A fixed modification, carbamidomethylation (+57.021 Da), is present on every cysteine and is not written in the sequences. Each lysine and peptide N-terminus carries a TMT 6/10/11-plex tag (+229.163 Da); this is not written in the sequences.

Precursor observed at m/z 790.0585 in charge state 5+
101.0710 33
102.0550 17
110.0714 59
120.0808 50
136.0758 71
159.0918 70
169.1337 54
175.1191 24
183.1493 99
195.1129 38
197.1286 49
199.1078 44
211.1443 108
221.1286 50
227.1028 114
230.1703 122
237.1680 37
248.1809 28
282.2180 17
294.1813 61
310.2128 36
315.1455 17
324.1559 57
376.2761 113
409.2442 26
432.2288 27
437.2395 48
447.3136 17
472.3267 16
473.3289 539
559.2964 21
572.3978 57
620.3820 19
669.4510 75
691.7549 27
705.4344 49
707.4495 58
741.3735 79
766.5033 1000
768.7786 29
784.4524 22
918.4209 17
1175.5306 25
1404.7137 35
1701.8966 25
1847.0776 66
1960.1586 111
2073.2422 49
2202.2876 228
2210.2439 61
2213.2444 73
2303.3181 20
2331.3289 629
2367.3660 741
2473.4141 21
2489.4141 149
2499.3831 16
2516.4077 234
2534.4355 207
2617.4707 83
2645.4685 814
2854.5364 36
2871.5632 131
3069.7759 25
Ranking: {"SDLTVKEKEELIEEWQPEPLVPPVPK": "99%"}
Elemental formula: C171[13C]16H301N35[15N]4O52; Theoretical neutral mass: 3945.2526 Da; Error: +0.9 ppm; Cleavages seen: 13 of 25; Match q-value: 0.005; Species: Homo sapiens; Precursor neutral mass: 3945.256 Da; Order not shown by the fragments: S1-D2, L3-E10, W15-Q16, P17-E18, P19-V21
Annotated peaks: 376.2761 y1+; 473.3289 y2+; 237.1680 y2++; 572.3978 y3+; 669.4510 y4+; 766.5033 y5+; 432.2288 b2+; 1847.0776 b10+; 1960.1586 b11+; 2073.2422 b12+; 691.7549 b12+++; 2202.2876 b13+; 2331.3289 b14+; 2645.4685 b16+; 2871.5632 b18+; 2499.3831 b15-H2O+; 2854.5364 b18-NH3+; 2617.4707 a16+; 169.1337 int(VP-CO); 183.1493 int(PL-CO); 195.1129 int(PP); 197.1286 int(VP); 199.1078 int(PE-CO); 211.1443 int(PL); 227.1028 int(PE); 294.1813 int(VPP); 310.2128 int(PLV); 315.1455 int(WQ); 324.1559 int(PEP); 437.2395 int(PEPL); 101.0710 immonium Q; 102.0550 immonium E; 159.0918 immonium W; 230.1703 tag ion

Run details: Taxon: Homo sapiens. Sample details: material: esophageal biopsy; multiplexed: Barrett's esophagus, paired adjacent normal and non-Barrett's control biopsies. Digest: trypsin. Spectra from Q Exactive HF-X. Peaks come from MaxQuant's processed lists, in which most multiply charged fragments are given as 1+.